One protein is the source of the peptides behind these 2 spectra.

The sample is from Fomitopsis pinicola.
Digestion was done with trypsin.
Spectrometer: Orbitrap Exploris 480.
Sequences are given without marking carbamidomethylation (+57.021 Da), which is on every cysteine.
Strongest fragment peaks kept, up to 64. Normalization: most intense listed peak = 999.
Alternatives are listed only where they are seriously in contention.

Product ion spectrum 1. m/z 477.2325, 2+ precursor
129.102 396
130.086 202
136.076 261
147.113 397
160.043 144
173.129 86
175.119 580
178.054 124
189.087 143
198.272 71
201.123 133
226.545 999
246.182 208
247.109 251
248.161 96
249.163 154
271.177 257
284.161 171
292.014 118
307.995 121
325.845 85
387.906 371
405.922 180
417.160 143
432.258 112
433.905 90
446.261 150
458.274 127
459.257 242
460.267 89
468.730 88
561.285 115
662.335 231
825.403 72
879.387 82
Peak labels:
y1	147.113
y2	246.182
y4	446.261
y5	561.285
y6	662.335
y7	825.403
y1-H2O	129.102
y1-NH3	130.086
int. TDAE	417.160
Imm-Y	136.076
ID: QYTDAEVK
P(correct): 0.99

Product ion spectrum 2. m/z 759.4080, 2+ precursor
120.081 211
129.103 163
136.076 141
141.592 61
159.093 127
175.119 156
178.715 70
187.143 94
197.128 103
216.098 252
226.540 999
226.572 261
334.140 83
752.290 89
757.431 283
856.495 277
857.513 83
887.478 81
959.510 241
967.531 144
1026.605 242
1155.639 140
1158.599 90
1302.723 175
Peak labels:
y1	175.119
y6	757.431
y7	856.495
y9	1026.605
y10	1155.639
y11	1302.723
b2	216.098
int. FEG	334.140
Imm-F	120.081
ID: SQFEGLVNNLIQR
P(correct): 0.99

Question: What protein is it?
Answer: Iron-sulfur cluster biogenesis chaperone, mitochondrial (FOMPIDRAFT_1044710, S8G810, Fomitopsis schrenkii).

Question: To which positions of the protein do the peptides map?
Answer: QYTDAEVK (109-116), SQFEGLVNNLIQR (335-347).

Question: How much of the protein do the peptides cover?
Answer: Residue count: 21 covered of 666 total (3%).